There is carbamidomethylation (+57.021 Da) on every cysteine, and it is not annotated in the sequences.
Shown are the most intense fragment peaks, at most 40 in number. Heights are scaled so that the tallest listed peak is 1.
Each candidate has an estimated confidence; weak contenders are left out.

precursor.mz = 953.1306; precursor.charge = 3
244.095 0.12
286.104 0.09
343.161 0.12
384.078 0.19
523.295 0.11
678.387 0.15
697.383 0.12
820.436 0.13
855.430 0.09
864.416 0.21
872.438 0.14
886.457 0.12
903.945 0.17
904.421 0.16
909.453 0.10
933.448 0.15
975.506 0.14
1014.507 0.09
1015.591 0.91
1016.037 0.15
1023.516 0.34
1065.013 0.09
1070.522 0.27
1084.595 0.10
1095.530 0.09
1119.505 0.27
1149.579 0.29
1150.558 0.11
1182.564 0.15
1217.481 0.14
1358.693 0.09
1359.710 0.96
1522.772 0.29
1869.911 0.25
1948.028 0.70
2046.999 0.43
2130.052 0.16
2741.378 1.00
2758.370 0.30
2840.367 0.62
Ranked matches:
1. QDVVGK[Label:2H(4)]T[Phospho]PPSTTVGSHS[Phospho]PPETPVLTR[Label:13C(6)], probability 55%
2. QDVVGK[Label:2H(4)]T[Phospho]PPSTTVGS[Phospho]HSPPETPVLTR[Label:13C(6)], probability 10%
3. QDVVGK[Label:2H(4)]T[Phospho]PPSTT[Phospho]VGSHSPPETPVLTR[Label:13C(6)], probability 5%
4. QDVVGK[Label:2H(4)]T[Phospho]PPS[Phospho]TTVGSHSPPETPVLTR[Label:13C(6)], probability 5%
Fragment assignments under the best match: 244.10 b2 | 343.16 b3 | 909.45 b8 | 1014.51 y19-H2O^2+ | 1015.59 y9 | 1023.52 y19^2+ | 1065.01 y20-H3PO4^2+ | 1084.60 y10-H3PO4 | 1182.56 y10 | 1948.03 y19-H3PO4

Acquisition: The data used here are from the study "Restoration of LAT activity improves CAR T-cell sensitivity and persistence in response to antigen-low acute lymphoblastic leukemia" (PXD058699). Species of origin: Homo sapiens. Digestion of the proteins employed trypsin. Spectra were acquired on Q Exactive HF-X. Fragments with a clear isotope pattern were recalculated as singly charged ions.